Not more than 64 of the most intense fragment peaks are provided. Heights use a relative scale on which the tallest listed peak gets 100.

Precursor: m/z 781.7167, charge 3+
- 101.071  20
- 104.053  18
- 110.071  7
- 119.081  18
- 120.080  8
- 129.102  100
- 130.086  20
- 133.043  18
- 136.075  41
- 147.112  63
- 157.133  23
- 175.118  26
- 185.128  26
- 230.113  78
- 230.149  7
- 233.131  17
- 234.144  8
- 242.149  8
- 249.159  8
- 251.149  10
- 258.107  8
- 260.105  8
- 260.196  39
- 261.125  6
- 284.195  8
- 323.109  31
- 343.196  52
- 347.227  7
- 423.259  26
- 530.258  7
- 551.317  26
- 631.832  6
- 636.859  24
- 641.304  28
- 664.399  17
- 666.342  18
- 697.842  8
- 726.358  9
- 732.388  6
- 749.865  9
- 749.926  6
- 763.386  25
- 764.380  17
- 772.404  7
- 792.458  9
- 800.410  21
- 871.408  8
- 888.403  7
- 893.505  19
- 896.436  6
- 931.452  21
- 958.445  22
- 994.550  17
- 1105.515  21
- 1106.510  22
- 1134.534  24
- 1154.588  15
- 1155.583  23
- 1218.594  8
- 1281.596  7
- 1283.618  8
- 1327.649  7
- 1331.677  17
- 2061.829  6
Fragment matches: y1 (147.112); y2 (260.196); y3 (423.259); y4 (551.317); y5 (664.399); y6 (792.458); y7 (893.505); y8 (994.550); y9 (1154.588); y10 (1283.618); b2 (185.128); b7 (800.410); b8 (931.452); b9^2 (530.258); y1-H2O (129.102); y1-NH3 (130.086); y18-NH3^2 (1106.510); a2 (157.133); int(TQI) (343.196); imm Q (101.071); imm M (104.053); imm C(cam) (133.043); imm Y (136.075); y9 isotope (1155.583)
Best candidate: LATKEQEMQEC(cam)TTQIQYLK with an M+1 precursor
Confidence: 90%
Could also be: nothing close
Modifications: carbamidomethylation on C11 | Chemical formula: C99H164N26O35S2 | Share of listed intensity explained: 54% | Bonds covered: 13 of 18 | Residues whose order the peaks leave open: L1-A2, T3-E7

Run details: The biological source of the sample is Homo sapiens. Conditions of this sample: method: strong cation exchange fractionation; extract: strong cation exchange peptide fraction; fraction: SCX fraction X. Proteins were cut into peptides with trypsin. These are HCD spectra.